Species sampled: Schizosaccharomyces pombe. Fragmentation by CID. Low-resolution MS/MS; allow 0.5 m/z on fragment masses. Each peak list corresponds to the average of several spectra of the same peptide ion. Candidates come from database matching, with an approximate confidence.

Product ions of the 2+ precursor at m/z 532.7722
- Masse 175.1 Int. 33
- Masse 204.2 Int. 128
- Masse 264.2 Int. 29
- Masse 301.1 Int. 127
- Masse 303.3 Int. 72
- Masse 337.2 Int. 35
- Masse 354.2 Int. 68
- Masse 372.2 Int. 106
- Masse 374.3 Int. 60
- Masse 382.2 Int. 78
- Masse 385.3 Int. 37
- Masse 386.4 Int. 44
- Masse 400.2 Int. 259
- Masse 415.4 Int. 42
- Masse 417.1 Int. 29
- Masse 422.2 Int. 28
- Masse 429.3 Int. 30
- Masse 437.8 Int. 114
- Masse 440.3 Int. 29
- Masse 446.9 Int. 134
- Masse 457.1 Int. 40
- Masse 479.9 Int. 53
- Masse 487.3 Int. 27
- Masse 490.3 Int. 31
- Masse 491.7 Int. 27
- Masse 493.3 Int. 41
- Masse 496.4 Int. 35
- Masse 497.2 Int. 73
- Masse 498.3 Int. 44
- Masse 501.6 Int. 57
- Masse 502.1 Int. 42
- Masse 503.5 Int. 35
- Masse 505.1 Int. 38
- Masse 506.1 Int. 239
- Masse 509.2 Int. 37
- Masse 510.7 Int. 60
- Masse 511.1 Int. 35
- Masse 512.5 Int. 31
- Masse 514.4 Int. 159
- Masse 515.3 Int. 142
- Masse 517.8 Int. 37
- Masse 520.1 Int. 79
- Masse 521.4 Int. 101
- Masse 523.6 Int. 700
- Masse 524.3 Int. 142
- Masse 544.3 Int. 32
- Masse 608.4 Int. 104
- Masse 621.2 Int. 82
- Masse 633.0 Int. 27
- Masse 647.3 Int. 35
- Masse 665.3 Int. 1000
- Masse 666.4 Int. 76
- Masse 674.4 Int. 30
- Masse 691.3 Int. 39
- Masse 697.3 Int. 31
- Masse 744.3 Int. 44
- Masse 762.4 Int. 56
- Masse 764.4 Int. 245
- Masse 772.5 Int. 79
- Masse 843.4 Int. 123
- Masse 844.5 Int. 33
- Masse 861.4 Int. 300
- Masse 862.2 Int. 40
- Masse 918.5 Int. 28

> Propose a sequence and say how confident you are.
GDQVGSFAVGK
How sure: almost certain, 99%
Next best: none close

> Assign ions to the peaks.
204.2 (y2) | 303.3 (y3) | 374.3 (y4) | 521.4 (y5) | 608.4 (y6) | 665.3 (y7) | 764.4 (y8) | 446.9 (y9++) | 301.1 (b3) | 400.2 (b4) | 544.3 (b6) | 691.3 (b7) | 762.4 (b8) | 861.4 (b9) | 918.5 (b10) | 647.3 (y7-H2O) | 437.8 (y9-H2O++) | 382.2 (b4-H2O) | 744.3 (b8-H2O) | 843.4 (b9-H2O) | 372.2 (a4) | 523.6 (precursor-H2O++) | 666.4 (y7 isotope)

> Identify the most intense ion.
You are looking at y7 at m/z 665.3, which corresponds to the last 7 residues (GSFAVGK), charge 1+.

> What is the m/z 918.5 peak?
m/z 918.5, ion b10, the first 10 residues (GDQVGSFAVG), charge 1+.

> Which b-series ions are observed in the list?
b3, b4, b6, b7, b8, b9 and b10.

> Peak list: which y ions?
y2, y3, y4, y5, y6, y7, y8 and y9.